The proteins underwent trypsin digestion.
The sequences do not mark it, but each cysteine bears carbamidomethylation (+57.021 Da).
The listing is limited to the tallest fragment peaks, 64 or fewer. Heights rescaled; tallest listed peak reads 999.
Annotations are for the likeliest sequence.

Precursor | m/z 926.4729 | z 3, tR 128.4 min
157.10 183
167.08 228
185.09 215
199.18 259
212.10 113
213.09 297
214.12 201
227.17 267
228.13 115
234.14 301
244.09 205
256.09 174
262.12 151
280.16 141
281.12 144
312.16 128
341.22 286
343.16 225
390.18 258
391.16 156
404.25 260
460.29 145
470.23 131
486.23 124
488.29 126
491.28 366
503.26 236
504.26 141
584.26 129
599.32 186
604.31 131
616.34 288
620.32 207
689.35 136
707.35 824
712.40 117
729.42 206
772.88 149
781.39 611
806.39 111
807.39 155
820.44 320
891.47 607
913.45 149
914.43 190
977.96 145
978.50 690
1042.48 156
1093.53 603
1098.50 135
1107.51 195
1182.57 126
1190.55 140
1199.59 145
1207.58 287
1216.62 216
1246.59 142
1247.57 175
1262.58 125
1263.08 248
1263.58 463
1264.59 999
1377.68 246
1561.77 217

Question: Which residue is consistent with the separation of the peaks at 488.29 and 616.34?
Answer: Taking the difference yields 128.05, in agreement with glutamine (Q), residue mass 128.06.

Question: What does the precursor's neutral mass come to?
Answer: From (m/z − 1.00728) × 3 we get 2776.397 Da.

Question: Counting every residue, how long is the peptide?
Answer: 27 residues in total.

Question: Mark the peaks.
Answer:
234.14: y2 +SK
404.25: y4 +GL
491.28: y5 +S
620.32: y6 +E
707.35: y7 +S
820.44: y8 +L
891.47: y9 +A
978.50: y10 +S
1093.53: y11 +N[Deamidated]
1207.58: y12 +N
1264.59: y13 +G
1377.68: y14 +L
689.35: y14(2+)
1561.77: y16 +PS
781.39: y16(2+)
227.17: b2 +LL
341.22: b3 +N
488.29: b4 +F
616.34: b5 +Q
729.42: b6 +L
1216.62: b11
1190.55: y12-17
1246.59: y13-18
1247.57: y13-17
772.88: y16-17(2+)
599.32: b5-17
712.40: b6-17
1199.59: b11-17
199.18: a2
460.29: a4
157.10: int PS-28
167.08: int PS-18
185.09: int PS
212.10: int NP
228.13: int LN
262.12: int NF
390.18: int NFQ
503.26: int LNFQ

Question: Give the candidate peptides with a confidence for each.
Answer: LLNFQLSNTANPSLGNN[Deamidated]SALSESGLSK (confidence 0.98)

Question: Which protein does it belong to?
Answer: Transducin/WD40 repeat-like superfamily protein (TWD40-2, F4KIH8), residues 430 to 456; it is shared, with other genes numbering 6.

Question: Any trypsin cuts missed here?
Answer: The peptide contains none.

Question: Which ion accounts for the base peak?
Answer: m/z 1264.59 is identified as y13, representing the last 13 residues (GNNSALSESGLSK), charge 1+.